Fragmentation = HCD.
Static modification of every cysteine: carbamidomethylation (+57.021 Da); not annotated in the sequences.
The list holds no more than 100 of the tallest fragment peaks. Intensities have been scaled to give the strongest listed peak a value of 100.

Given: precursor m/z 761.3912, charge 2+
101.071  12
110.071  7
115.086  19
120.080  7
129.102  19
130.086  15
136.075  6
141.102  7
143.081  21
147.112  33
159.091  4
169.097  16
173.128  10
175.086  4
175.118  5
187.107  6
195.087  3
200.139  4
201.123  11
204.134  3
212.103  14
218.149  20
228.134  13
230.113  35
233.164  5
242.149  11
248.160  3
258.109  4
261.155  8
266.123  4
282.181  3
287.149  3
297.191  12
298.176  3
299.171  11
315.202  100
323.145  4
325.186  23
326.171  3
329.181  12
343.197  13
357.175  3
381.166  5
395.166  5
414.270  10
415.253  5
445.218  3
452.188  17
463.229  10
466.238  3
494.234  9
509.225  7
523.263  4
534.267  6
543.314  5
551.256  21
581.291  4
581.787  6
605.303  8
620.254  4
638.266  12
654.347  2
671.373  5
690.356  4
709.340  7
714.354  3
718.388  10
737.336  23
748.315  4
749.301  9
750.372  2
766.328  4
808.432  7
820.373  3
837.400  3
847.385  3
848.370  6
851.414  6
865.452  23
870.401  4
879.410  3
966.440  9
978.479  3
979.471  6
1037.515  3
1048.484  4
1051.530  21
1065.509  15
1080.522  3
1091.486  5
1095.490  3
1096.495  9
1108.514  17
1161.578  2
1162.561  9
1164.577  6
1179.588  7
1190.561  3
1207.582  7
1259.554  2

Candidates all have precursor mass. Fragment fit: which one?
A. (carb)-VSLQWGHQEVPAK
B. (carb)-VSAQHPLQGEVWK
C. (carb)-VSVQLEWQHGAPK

Best fit: A
Matched ions (b and y): 19 for A, 4 for B and 7 for C.

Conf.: firm, 99%
What each peak is: 101.071 (Q immonium), 110.071 (H immonium), 115.086 (a1), 129.102 (y1-H2O), 130.086 (y1-NH3), 141.102 (internal-PA-CO), 143.081 (b1), 147.112 (y1), 159.091 (W immonium), 169.097 (internal-PA), 195.087 (internal-GH), 200.139 (y2-H2O), 201.123 (y2-NH3), 212.103 (b2-H2O), 218.149 (y2), 230.113 (b2), 242.149 (internal-LQ), 258.109 (internal-QE), 266.123 (internal-HQ), 297.191 (y3-H2O), 298.176 (y3-NH3), 315.202 (y3), 323.145 (internal-GHQ), 325.186 (b3-H2O), 326.171 (internal-EVP), 329.181 (internal-SLQ), 343.197 (b3), 357.175 (internal-QEV), 381.166 (internal-WGH), 395.166 (internal-HQE), 414.270 (y4), 452.188 (internal-GHQE), 494.234 (internal-HQEV), 509.225 (internal-QWGH), 543.314 (y5), 581.291 (y10-H2O++), 581.787 (y10-NH3++), 654.347 (y6-NH3), 671.373 (y6), 690.356 (y12++), 714.354 (b6), 808.432 (y7), 851.414 (b7), 865.452 (y8), 979.471 (b8), 1051.530 (y9), 1080.522 (a9), 1091.486 (b9-NH3), 1108.514 (b9), 1161.578 (y10-H2O), 1162.561 (y10-NH3), 1179.588 (y10), 1190.561 (b10-NH3), 1207.582 (b10)